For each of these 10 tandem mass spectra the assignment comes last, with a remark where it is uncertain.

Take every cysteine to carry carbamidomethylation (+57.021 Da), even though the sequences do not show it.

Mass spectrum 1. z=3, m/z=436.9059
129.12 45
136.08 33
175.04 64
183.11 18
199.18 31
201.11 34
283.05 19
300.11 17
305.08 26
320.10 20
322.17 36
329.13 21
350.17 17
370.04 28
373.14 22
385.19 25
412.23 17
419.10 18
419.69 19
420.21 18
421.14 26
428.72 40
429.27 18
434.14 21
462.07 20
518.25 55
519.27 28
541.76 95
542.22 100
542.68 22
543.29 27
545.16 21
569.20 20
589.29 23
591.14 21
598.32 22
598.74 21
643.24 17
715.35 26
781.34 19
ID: KISKNSS(ph)PVLR (toss-up); else KISKNS(ph)SPVLR (long shot)
Localization is not certain.
Peak annotations (first sequence): y(1) +R (175.04), y(6)^2+ (370.04), y(10)^2+ (591.14), b(3) +KIS (329.13), y(10)-98^2+ (541.76), a(4) (429.27)

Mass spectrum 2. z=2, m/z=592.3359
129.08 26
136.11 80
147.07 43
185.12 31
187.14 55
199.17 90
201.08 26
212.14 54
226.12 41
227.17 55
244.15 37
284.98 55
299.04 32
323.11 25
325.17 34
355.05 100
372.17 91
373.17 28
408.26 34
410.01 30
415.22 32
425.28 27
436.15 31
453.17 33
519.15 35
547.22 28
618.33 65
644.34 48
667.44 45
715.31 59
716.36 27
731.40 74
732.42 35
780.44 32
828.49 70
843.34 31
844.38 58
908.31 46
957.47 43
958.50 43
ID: IIELATQGNPK (very likely)
Chemical formula: C52H90N14O17; Monoisotopic mass: 1182.6608 Da; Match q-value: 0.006
Peak annotations: y(1) +K (147.07), y(2) +P (244.15), y(4) +GN (415.22), y(6) +TQ (644.34), y(6)^2+ (323.11), y(7) +A (715.31), y(8) +L (828.49), y(9) +E (957.47), b(2) +II (227.17), y(1)-18 (129.08), y(2)-18 (226.12), a(2) (199.17), y(7) iso1 (716.36)

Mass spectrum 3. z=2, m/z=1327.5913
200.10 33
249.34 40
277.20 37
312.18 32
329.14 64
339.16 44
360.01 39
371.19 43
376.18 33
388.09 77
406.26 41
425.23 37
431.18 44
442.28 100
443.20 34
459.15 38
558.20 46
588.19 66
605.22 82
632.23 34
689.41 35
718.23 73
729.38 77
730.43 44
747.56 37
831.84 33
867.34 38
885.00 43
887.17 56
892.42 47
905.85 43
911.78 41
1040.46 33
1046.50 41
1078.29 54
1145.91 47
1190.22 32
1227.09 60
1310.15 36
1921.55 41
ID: none found

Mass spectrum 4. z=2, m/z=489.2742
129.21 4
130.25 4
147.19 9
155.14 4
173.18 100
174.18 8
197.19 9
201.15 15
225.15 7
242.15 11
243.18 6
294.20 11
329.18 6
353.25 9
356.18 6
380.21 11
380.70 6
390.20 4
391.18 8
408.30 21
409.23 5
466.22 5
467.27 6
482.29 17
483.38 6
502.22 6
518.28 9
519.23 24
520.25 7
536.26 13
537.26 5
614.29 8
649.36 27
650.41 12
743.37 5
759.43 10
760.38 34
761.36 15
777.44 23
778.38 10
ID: SLQLQNFK (near certain)
Chemical formula: C44H72N12O13; Monoisotopic mass: 976.5342 Da; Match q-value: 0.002
Peak annotations: y(1) +K (147.19), y(2) +F (294.20), y(3) +N (408.30), y(4) +Q (536.26), y(5) +L (649.36), y(6) +Q (777.44), b(2) +SL (201.15), b(3) +Q (329.18), y(1)-18 (129.21), y(3)-18 (390.20), y(3)-17 (391.18), y(4)-18 (518.28), y(4)-17 (519.23), y(6)-18 (759.43), y(6)-17 (760.38), a(2) (173.18), y(3) iso1 (409.23), y(4)-17 iso1 (520.25), y(4) iso1 (537.26), y(5) iso1 (650.41), y(6)-17 iso1 (761.36), y(6) iso1 (778.38)

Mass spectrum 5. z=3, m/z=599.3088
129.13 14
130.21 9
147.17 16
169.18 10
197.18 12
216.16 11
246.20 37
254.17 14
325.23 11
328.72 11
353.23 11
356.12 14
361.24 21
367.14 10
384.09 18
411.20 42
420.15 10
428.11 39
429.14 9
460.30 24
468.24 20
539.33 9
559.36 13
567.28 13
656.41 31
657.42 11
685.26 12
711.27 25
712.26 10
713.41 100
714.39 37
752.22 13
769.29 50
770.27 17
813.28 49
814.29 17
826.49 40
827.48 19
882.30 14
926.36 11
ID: unassigned

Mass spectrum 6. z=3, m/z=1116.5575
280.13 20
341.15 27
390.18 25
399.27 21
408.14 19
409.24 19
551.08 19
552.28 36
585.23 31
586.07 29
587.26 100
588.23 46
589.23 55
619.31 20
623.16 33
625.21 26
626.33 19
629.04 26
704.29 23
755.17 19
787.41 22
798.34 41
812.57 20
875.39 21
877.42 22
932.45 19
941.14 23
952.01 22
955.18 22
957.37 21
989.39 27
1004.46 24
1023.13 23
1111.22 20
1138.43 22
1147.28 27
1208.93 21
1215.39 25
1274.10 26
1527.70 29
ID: not identified

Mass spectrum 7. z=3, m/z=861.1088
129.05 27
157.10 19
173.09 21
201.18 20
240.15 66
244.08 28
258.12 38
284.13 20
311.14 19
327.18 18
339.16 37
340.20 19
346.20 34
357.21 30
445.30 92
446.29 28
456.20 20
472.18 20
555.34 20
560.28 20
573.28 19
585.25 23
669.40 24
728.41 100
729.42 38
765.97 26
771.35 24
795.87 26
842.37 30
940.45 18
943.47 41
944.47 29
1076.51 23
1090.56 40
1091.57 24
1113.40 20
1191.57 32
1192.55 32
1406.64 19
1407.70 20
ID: no confident match

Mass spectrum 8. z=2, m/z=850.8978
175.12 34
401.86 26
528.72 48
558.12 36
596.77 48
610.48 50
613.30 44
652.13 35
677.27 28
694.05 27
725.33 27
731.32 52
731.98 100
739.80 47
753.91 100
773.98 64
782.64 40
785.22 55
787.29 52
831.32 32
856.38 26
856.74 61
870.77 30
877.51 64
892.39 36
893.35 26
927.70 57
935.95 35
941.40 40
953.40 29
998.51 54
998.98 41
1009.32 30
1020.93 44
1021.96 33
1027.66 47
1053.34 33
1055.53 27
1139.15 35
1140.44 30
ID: no peptide assigned

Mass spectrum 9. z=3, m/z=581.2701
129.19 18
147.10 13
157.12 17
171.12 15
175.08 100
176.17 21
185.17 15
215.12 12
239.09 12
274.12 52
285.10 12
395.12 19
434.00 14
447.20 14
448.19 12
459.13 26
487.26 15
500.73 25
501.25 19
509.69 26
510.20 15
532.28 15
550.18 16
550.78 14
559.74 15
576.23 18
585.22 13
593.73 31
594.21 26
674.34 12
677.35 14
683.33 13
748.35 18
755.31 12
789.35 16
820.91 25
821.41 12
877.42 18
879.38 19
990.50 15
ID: no peptide assigned

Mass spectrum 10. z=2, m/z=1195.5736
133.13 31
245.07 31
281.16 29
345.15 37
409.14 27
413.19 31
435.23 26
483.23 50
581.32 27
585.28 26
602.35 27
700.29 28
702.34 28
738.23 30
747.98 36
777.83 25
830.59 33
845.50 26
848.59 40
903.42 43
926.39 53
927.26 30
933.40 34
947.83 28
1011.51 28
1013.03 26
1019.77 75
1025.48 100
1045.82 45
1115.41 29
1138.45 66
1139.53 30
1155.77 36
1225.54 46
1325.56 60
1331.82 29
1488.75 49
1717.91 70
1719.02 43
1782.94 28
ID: unknown

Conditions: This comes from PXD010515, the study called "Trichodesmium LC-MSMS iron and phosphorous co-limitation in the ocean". The sample derives from Trichodesmium erythraeum IMS101. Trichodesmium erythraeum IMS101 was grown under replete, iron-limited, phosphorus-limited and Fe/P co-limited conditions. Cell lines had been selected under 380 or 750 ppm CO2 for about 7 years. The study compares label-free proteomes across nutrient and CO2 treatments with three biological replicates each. Experimental condition: strain: IMS101. The enzyme used for digestion was trypsin. Instrument: Orbitrap Fusion. Fragment masses are of low resolution, good to about 0.5 m/z.